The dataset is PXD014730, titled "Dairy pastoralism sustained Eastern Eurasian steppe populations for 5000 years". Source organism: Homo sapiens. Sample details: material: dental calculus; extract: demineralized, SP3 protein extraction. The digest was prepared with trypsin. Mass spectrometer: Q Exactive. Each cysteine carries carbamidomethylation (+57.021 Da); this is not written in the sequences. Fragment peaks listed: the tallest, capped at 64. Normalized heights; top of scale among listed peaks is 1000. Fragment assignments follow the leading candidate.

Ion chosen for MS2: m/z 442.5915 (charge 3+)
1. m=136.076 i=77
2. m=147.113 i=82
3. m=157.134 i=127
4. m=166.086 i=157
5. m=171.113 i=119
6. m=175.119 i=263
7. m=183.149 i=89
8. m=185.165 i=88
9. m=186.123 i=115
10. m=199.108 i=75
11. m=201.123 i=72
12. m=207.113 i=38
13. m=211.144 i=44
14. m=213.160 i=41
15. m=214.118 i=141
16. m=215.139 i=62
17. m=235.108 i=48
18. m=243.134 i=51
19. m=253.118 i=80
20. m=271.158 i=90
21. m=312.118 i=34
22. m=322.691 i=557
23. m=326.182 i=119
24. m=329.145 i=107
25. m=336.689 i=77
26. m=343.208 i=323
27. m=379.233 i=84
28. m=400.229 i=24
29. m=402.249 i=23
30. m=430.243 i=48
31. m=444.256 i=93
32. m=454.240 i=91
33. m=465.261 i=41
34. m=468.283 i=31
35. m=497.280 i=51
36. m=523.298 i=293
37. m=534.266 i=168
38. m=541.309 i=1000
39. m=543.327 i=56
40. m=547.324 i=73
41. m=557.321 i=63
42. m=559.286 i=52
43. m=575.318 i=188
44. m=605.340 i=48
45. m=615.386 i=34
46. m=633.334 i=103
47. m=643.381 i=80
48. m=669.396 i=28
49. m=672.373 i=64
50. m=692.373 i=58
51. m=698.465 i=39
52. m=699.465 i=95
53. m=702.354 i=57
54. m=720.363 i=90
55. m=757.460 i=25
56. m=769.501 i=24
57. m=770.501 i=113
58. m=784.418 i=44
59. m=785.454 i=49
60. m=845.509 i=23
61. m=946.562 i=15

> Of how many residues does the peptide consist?
Peptide length = 12 residues.

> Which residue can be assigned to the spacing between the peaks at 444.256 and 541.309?
Here the gap is 97.053, a match for proline (P) with its residue mass of 97.053.

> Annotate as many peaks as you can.
y1+ at 175.119, y3+ at 343.208, y4+ at 444.256, y5+ at 541.309, y5++ at 271.158, b2+ at 243.134, b5+ at 575.318, b6+ at 672.373, b6++ at 336.689, b7+ at 785.454, y3-NH3+ at 326.182, y4-NH3++ at 214.118, y5-H2O+ at 523.298, a2+ at 215.139, a5+ at 547.324, a7+ at 757.460, int. PT-CO at 171.113, int. PL-CO at 183.149, int. KG at 186.123, int. PT at 199.108, int. PL at 211.144, int. KGFP at 430.243

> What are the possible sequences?
LQ(deam)KGFPLPTPAR
Conf.: 95%